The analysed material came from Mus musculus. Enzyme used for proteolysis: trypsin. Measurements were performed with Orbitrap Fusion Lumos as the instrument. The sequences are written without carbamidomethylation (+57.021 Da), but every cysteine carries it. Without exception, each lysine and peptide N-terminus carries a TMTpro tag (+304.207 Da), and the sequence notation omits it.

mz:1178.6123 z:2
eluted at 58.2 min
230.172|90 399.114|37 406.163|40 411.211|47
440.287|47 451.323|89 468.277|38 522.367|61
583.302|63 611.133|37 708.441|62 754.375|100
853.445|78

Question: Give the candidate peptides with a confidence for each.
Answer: YDGNVYENLFEWAK - confident, 99%

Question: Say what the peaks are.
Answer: {"a1": 440.29, "y1": 451.32, "b1": 468.28, "y2": 522.37, "b2": 583.30, "y3": 708.44, "b4": 754.38, "b5": 853.45}

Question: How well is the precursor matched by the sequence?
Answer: Against the calculated m/z of 1178.6089, the error is +2.9 ppm.

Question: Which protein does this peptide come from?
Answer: Peroxisomal acyl-coenzyme A oxidase 1 (Acox1, Q9R0H0), residues 624 to 637 (other genes whose proteins hold it: 1).

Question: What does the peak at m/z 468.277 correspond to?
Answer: The peak at m/z 468.277 is assigned to b1, which represents the first residue (Y), charge 1+.